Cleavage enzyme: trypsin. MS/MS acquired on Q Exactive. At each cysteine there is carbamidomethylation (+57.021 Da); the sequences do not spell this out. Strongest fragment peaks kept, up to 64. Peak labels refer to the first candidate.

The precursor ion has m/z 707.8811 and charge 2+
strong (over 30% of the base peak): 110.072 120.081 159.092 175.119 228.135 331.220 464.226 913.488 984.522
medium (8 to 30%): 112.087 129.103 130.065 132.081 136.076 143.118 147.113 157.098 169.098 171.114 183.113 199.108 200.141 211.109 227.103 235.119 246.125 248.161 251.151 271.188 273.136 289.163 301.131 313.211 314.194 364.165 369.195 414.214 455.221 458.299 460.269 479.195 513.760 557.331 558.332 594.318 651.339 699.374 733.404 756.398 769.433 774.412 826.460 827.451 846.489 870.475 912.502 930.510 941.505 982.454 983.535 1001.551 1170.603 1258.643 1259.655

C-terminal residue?
Arginine, written R.

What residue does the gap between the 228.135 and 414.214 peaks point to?
The residue matching the gap of 186.079 is tryptophan (W), residue mass 186.079.

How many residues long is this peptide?
Number of residues: 13.

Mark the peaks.
* 175.119 = y1
* 331.220 = y2
* 930.510 = y9
* 1001.551 = y10
* 594.318 = y11 2+
* 651.339 = y12 2+
* 228.135 = b2
* 414.214 = b3
* 313.211 = y2-H2O
* 314.194 = y2-NH3
* 769.433 = y7-NH3
* 826.460 = y8-NH3
* 912.502 = y9-H2O
* 913.488 = y9-NH3
* 983.535 = y10-H2O
* 984.522 = y10-NH3
* 1170.603 = y11-NH3
* 211.109 = b2-NH3
* 200.141 = a2
* 699.374 = p-NH3 2+
* 143.118 = internal GL-CO
* 171.114 = internal GL
* 273.136 = internal NW-CO
* 301.131 = internal NW
* 112.087 = imm(R-NH3)
* 159.092 = imm(W)

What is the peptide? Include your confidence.
LNWASGGGLIDRR
Conf.: 99%